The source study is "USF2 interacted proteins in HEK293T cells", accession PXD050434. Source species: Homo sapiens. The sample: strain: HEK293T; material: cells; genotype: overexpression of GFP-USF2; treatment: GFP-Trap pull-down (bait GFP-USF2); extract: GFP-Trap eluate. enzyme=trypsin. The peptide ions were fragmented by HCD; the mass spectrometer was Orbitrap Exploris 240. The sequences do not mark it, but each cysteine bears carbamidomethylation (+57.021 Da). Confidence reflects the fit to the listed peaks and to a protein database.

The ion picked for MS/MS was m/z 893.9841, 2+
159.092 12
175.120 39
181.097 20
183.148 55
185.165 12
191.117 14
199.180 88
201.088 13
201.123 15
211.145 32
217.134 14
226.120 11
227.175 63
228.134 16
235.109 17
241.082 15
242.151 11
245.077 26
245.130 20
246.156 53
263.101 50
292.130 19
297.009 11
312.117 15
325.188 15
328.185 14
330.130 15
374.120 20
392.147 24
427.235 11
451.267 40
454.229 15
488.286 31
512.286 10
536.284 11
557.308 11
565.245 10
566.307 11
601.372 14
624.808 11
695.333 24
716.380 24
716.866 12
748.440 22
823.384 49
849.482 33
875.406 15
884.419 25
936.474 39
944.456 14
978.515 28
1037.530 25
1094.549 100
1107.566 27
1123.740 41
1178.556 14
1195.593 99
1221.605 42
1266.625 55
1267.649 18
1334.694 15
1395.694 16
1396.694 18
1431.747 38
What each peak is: y4 = 488.286, y5 +I = 601.372, y6 +F = 748.440, y7 +T = 849.482, y8 +E = 978.515, y9 +E = 1107.566, y10 +N = 1221.605, y11 +L = 1334.694, y12 +P = 1431.747, y12++ = 716.380, b2 +LL = 227.175, b12-H2O = 1395.694, b12-NH3 = 1396.694, a2 = 199.180, internal-PLN = 325.188, internal-EPLN = 454.229
Top hit: LLEPLNEETFINNLK
Confidence: secure
Mods: none
Calculated monoisotopic mass: 1785.9513 Da
Intensity explained: 29%
Backbone bonds with an ion: 10 of 14
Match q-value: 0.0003
Source protein: Unconventional myosin-Ib (MYO1B, O43795)
Position in protein: 22-36
Protein's organism: Homo sapiens
Observed mass: 1785.954 Da
Specificity: one end was not made by the enzyme